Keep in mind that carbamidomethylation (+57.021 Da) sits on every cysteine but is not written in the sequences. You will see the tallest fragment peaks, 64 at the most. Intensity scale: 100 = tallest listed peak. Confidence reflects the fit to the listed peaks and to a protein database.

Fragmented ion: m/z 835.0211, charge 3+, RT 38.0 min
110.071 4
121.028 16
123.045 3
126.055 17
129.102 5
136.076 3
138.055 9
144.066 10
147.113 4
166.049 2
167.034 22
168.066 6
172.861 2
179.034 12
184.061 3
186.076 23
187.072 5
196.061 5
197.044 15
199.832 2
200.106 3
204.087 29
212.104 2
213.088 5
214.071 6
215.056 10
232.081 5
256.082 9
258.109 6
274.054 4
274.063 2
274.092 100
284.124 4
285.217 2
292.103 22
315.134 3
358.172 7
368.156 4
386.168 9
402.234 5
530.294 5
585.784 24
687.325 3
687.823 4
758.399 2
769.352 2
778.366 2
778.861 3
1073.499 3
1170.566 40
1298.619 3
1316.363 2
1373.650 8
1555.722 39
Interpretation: GEAGAPGEEDIQGPT(+947.32)K [90%]
Mods: O-linked sugar of composition HexNAc1Hex1NeuAc2 on T15
Mass error: +0.9 ppm
Cleavages seen: 9 of 15
Taxon: Homo sapiens
Neutral mass: 2502.041 Da
Stretches of unproven order: G1-E2, G7-E9, D10-I11, G13-T15
Peak labels: y1 at 147.113; y4 at 402.234; y5 at 530.294; y7 at 758.399; y10 at 1073.499; y11 at 1170.566; y11^2+ at 585.784; y13 at 1298.619; b2 at 187.072; b3 at 258.109; b4 at 315.134; b5 at 386.168; y1-H2O at 129.102; b5-H2O at 368.156; a5 at 358.172; oxonium HexNAc fragment at 138.055; oxonium HexNAc fragment at 144.066; oxonium HexNAc-2H2O at 168.066; oxonium HexNAc-H2O at 186.076; oxonium HexNAc at 204.087; oxonium NeuAc-H2O at 274.092; oxonium NeuAc at 292.103; Y0^2+ at 778.366; Y0 at 1555.722; int. PGE at 284.124; Y0^2+ isotope at 778.861

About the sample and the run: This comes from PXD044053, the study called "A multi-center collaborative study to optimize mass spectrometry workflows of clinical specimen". Organism(s): Homo sapiens. The enzyme used for digestion was trypsin. Fragment ions were generated by HCD.